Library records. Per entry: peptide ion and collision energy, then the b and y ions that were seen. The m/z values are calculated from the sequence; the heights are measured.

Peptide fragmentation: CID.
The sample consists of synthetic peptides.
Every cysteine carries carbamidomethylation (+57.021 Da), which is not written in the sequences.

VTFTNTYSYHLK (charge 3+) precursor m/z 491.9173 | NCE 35
Masse 147.113, Int. 3 = y1;
Masse 199.132, Int. 2 = y3++;
Masse 201.123, Int. 168 = b2;
Masse 260.197, Int. 9 = y2;
Masse 280.663, Int. 2 = y4++;
Masse 324.179, Int. 13 = y5++;
Masse 348.192, Int. 2 = b3;
Masse 397.256, Int. 12 = y3;
Masse 405.711, Int. 23 = y6++;
Masse 449.239, Int. 9 = b4;
Masse 456.235, Int. 12 = y7++;
Masse 513.256, Int. 28 = y8++;
Masse 560.319, Int. 18 = y4;
Masse 563.780, Int. 59 = y9++;
Masse 607.777, Int. 5 = b10++;
Masse 637.314, Int. 999 = y10++;
Masse 647.351, Int. 122 = y5;
Masse 664.320, Int. 27 = b11++;
Masse 664.330, Int. 27 = b6;
Masse 687.838, Int. 507 = y11++;
Masse 810.414, Int. 30 = y6;
Masse 827.393, Int. 2 = b7;
Masse 911.462, Int. 5 = y7;
Masse 914.425, Int. 1 = b8;
Masse 1025.505, Int. 8 = y8;
Masse 1077.489, Int. 1 = b9;
Masse 1126.553, Int. 3 = y9;
Masse 1214.548, Int. 1 = b10

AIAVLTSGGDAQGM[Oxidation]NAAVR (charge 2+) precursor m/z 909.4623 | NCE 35
Masse 256.166, Int. 4 = b3;
Masse 274.187, Int. 48 = y2;
Masse 345.224, Int. 162 = y3;
Masse 355.234, Int. 112 = b4;
Masse 416.262, Int. 89 = y4;
Masse 468.318, Int. 112 = b5;
Masse 524.746, Int. 21 = y10++;
Masse 530.305, Int. 232 = y5;
Masse 553.256, Int. 4 = y11++;
Masse 569.366, Int. 132 = b6;
Masse 581.767, Int. 9 = y12++;
Masse 625.283, Int. 16 = y13++;
Masse 656.398, Int. 90 = b7;
Masse 675.807, Int. 48 = y14++;
Masse 677.340, Int. 148 = y6;
Masse 713.419, Int. 89 = b8;
Masse 732.349, Int. 149 = y15++;
Masse 734.361, Int. 999 = y7;
Masse 770.441, Int. 88 = b9;
Masse 781.883, Int. 190 = y16++;
Masse 817.402, Int. 138 = y17++;
Masse 862.420, Int. 515 = y8;
Masse 885.468, Int. 303 = b10;
Masse 933.457, Int. 379 = y9;
Masse 956.505, Int. 255 = b11;
Masse 1048.484, Int. 287 = y10;
Masse 1084.563, Int. 571 = b12;
Masse 1105.505, Int. 471 = y11;
Masse 1141.585, Int. 74 = b13;
Masse 1162.527, Int. 925 = y12;
Masse 1249.559, Int. 670 = y13;
Masse 1288.620, Int. 184 = b14;
Masse 1350.607, Int. 569 = y14;
Masse 1402.663, Int. 85 = b15;
Masse 1463.691, Int. 257 = y15;
Masse 1473.700, Int. 293 = b16;
Masse 1544.737, Int. 228 = b17;
Masse 1562.759, Int. 14 = y16;
Masse 1633.796, Int. 6 = y17;
Masse 1643.806, Int. 541 = b18

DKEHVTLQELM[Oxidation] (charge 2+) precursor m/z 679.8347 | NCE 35
Masse 244.129, Int. 17 = b2;
Masse 279.137, Int. 258 = y2;
Masse 305.153, Int. 2 = b5++;
Masse 373.172, Int. 54 = b3;
Masse 408.180, Int. 86 = y3;
Masse 412.219, Int. 12 = b7++;
Masse 476.248, Int. 51 = b8++;
Masse 510.231, Int. 244 = b4;
Masse 536.238, Int. 325 = y4;
Masse 540.770, Int. 267 = b9++;
Masse 558.274, Int. 18 = y9++;
Masse 597.312, Int. 992 = b10++;
Masse 609.299, Int. 999 = b5;
Masse 622.321, Int. 100 = y10++;
Masse 649.323, Int. 300 = y5;
Masse 710.347, Int. 286 = b6;
Masse 750.370, Int. 677 = y6;
Masse 823.431, Int. 616 = b7;
Masse 849.439, Int. 162 = y7;
Masse 951.489, Int. 533 = b8;
Masse 986.498, Int. 95 = y8;
Masse 1080.532, Int. 418 = b9;
Masse 1115.540, Int. 65 = y9;
Masse 1193.616, Int. 639 = b10

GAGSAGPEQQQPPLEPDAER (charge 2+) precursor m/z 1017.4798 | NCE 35
Masse 304.162, Int. 8 = y2;
Masse 344.156, Int. 9 = b5;
Masse 375.199, Int. 173 = y3;
Masse 401.178, Int. 7 = b6;
Masse 490.226, Int. 21 = y4;
Masse 498.231, Int. 3 = b7;
Masse 576.288, Int. 2 = y10++;
Masse 587.278, Int. 999 = y5;
Masse 627.273, Int. 47 = b8;
Masse 640.318, Int. 16 = y11++;
Masse 704.347, Int. 5 = y12++;
Masse 716.321, Int. 348 = y6;
Masse 755.332, Int. 61 = b9;
Masse 817.394, Int. 158 = y14++;
Masse 829.405, Int. 77 = y7;
Masse 845.905, Int. 322 = y15++;
Masse 881.424, Int. 120 = y16++;
Masse 883.390, Int. 144 = b10;
Masse 924.940, Int. 53 = y17++;
Masse 926.458, Int. 236 = y8;
Masse 953.451, Int. 241 = y18++;
Masse 1011.449, Int. 4 = b11;
Masse 1023.511, Int. 839 = y9;
Masse 1108.502, Int. 53 = b12;
Masse 1151.569, Int. 180 = y10;
Masse 1205.555, Int. 9 = b13;
Masse 1279.628, Int. 107 = y11;
Masse 1318.639, Int. 205 = b14;
Masse 1407.686, Int. 72 = y12;
Masse 1447.681, Int. 543 = b15;
Masse 1536.729, Int. 2 = y13;
Masse 1544.734, Int. 4 = b16;
Masse 1633.782, Int. 46 = y14;
Masse 1659.761, Int. 74 = b17;
Masse 1690.803, Int. 30 = y15;
Masse 1730.798, Int. 8 = b18;
Masse 1761.840, Int. 6 = y16;
Masse 1859.841, Int. 55 = b19

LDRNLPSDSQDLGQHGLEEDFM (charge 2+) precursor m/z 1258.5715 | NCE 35
Masse 385.219, Int. 12 = b3;
Masse 412.154, Int. 2 = y3;
Masse 499.262, Int. 42 = b4;
Masse 541.196, Int. 4 = y4;
Masse 612.346, Int. 127 = b5;
Masse 670.239, Int. 5 = y5;
Masse 706.344, Int. 1 = b13++;
Masse 709.399, Int. 14 = b6;
Masse 770.374, Int. 8 = b14++;
Masse 783.323, Int. 6 = y6;
Masse 796.431, Int. 32 = b7;
Masse 803.346, Int. 2 = y14++;
Masse 838.903, Int. 64 = b15++;
Masse 840.344, Int. 50 = y7;
Masse 860.860, Int. 1 = y15++;
Masse 867.414, Int. 86 = b16++;
Masse 911.458, Int. 742 = b8;
Masse 923.956, Int. 130 = b17++;
Masse 977.403, Int. 206 = y8;
Masse 988.477, Int. 109 = b18++;
Masse 998.490, Int. 33 = b9;
Masse 1009.444, Int. 1 = y18++;
Masse 1052.998, Int. 220 = b19++;
Masse 1066.465, Int. 15 = y19++;
Masse 1105.462, Int. 5 = y9;
Masse 1110.512, Int. 999 = b20++;
Masse 1126.549, Int. 134 = b10;
Masse 1144.516, Int. 479 = y20++;
Masse 1162.483, Int. 191 = y10;
Masse 1184.046, Int. 398 = b21++;
Masse 1202.030, Int. 20 = y21++;
Masse 1241.576, Int. 302 = b11;
Masse 1275.567, Int. 289 = y11;
Masse 1354.660, Int. 165 = b12;
Masse 1390.594, Int. 71 = y12;
Masse 1411.681, Int. 51 = b13;
Masse 1518.653, Int. 6 = y13;
Masse 1539.740, Int. 178 = b14;
Masse 1605.685, Int. 387 = y14;
Masse 1676.799, Int. 183 = b15;
Masse 1720.712, Int. 19 = y15;
Masse 1733.820, Int. 23 = b16;
Masse 1807.744, Int. 11 = y16;
Masse 1846.904, Int. 21 = b17;
Masse 1904.797, Int. 126 = y17;
Masse 1975.947, Int. 5 = b18